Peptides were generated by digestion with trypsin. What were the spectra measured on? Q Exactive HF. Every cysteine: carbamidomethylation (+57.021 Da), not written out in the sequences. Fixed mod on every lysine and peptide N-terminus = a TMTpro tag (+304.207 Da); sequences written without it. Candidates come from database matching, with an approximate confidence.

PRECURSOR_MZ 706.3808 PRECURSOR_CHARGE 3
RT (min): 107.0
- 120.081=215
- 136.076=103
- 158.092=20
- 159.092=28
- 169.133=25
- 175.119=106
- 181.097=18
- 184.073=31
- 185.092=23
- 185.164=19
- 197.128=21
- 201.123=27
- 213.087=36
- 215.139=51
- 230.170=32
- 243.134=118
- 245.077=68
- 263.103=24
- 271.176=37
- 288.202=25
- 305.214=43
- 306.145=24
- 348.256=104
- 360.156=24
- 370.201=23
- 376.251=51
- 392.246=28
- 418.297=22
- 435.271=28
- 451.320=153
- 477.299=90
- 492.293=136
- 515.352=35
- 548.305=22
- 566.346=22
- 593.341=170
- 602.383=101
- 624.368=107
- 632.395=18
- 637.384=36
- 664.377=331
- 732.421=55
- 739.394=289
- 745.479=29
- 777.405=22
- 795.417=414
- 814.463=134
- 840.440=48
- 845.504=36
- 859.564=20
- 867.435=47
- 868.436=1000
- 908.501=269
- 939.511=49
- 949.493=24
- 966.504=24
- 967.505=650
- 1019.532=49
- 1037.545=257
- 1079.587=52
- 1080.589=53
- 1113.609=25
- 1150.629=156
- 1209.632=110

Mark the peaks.
  175.119 y1
  288.202 y2
  435.271 y3
  492.293 y4
  593.341 y5
  664.377 y6
  795.417 y7
  908.501 y8
  1037.545 y9
  1150.629 y10
  376.251 b1
  477.299 b2
  624.368 b3
  739.394 b4
  868.436 b5
  967.505 b6
  1080.589 b7
  1209.632 b8
  158.092 y1-NH3
  271.176 y2-NH3
  777.405 y7-H2O
  1019.532 y9-H2O
  949.493 b6-H2O
  348.256 a1
  840.440 a5
  939.511 a6
  215.139 int LE-CO
  243.134 int LE
  245.077 int DE
  263.103 int FD
  306.145 int TGF
  120.081 imm F
  305.214 intact tag

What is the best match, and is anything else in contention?
1) ATFDEVLELMATGFLR [0.99]

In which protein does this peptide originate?
HEAT repeat containing 5B (Heatr5b, A0ABK0LGW6), residues 273 to 288.

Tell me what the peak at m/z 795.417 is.
The ion y7 gives the peak at m/z 795.417; it corresponds to the last 7 residues (MATGFLR), charge 1+.

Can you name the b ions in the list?
b1, b2, b3, b4, b5, b6, b7 and b8.